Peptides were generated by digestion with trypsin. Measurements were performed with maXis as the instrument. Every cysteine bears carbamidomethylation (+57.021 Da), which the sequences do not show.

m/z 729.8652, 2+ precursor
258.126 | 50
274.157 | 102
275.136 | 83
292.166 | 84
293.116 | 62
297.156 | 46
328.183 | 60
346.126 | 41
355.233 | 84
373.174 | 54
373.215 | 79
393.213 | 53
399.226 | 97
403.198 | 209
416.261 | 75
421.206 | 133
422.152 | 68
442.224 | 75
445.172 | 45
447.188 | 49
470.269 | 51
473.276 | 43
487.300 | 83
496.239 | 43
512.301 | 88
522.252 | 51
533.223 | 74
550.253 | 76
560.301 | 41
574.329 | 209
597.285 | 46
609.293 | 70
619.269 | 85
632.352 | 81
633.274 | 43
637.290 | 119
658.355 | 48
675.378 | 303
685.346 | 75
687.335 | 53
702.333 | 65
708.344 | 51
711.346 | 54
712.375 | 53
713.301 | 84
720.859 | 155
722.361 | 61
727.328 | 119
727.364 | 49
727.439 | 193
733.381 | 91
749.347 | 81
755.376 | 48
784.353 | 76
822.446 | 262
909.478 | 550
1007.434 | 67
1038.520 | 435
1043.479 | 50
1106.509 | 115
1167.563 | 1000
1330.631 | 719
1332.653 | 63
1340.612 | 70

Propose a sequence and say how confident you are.
1) KYEESFTSALQR - 99%

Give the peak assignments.
y10 1167.563; y11 1330.631; y8 909.478; y9 1038.520; y6 675.378; y7 822.446; y5 574.329; b3-H2O 403.198; prec-H2O 2+ 720.859; b3 421.206; b5 637.290; b2-H2O 274.157; b5-H2O 619.269; b2 292.166; y4 487.300; b2-NH3 275.136; b4 550.253; b6 784.353; y3 416.261; b4-NH3 533.223; a3 393.213; a4 522.252; y4-NH3 470.269; b9 1043.479; y6-NH3 658.355; int EES 346.126

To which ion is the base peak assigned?
You are looking at y10 at m/z 1167.563, which corresponds to the last 10 residues (EESFTSALQR), charge 1+.